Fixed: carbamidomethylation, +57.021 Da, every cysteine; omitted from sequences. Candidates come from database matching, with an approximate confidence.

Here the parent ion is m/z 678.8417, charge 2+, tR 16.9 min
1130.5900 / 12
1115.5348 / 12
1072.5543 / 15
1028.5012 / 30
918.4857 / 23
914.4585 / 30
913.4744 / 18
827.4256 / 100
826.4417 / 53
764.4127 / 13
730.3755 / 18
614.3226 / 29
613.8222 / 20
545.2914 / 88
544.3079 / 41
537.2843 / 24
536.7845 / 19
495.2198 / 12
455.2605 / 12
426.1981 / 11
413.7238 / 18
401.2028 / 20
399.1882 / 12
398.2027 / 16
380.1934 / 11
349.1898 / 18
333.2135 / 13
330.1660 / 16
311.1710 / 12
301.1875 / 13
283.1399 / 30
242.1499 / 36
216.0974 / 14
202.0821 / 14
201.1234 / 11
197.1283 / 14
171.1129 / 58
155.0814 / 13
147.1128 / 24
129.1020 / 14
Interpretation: LGASNSPGQPN(deam)SVK [45%]; alternatively LGASN(deam)SPGQPNSVK [40%]; alternatively LGASNSPGQ(deam)PNSVK [15%]
Protein match: RNA-binding protein 25 (RBM25, P49756)
Position in protein: 672-685
Taxon: Homo sapiens
Labelled peaks for the leading candidate:
147.1128: y1
333.2135: y3
545.2914: y5
730.3755: y7
827.4256: y8
914.4585: y9
1028.5012: y10
1115.5348: y11
171.1129: b2
242.1499: b3
129.1020: y1-H2O
311.1710: b4-H2O
426.1981: b5-NH3
155.0814: PG internal
202.0821: SN internal
216.0974: GAS internal
283.1399: PGQ internal
380.1934: PGQP internal
399.1882: PN(deam)SV internal
495.2198: PGQPN(deam) internal

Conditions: organism=Homo sapiens. Sample details: clinical group: histologically normal; time: adult; material: CD4+ T cells; extract: basic reversed-phase peptide fractionation; method: basic reversed-phase fractionation, LTQ Orbitrap Elite; fraction: 12. The protease used was trypsin. Fragmentation = HCD.